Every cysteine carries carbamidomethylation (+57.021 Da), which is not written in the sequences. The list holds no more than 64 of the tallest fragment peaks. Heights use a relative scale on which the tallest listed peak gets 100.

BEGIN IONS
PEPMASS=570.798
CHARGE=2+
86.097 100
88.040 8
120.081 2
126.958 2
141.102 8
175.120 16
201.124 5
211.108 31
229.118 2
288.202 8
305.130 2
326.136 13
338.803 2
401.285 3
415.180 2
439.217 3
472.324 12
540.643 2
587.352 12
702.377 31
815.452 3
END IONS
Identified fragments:
86.097  Imm-L/I
88.040  Imm-D
175.120  y1
201.124  int(DI-28)
211.108  b2
229.118  int(DI)
288.202  y2
326.136  b3
401.285  y3
415.180  int(IDDA)
439.217  b4
472.324  y4
587.352  y5
702.377  y6
815.452  y7
Leading candidate: IN[Ammonia-loss]DIDDAILR (75%); or another sequence or form (25%)

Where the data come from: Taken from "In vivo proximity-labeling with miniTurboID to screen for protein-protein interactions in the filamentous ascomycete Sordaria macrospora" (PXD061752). This sample is of Sordaria macrospora origin. Sample conditions: material: mycelium, biotin affinity-enriched proteins; medium: Biomalt maize medium. Proteolytic enzyme: trypsin. The spectra were recorded on Q Exactive HF. Note that fragments of known charge are reported as if singly charged.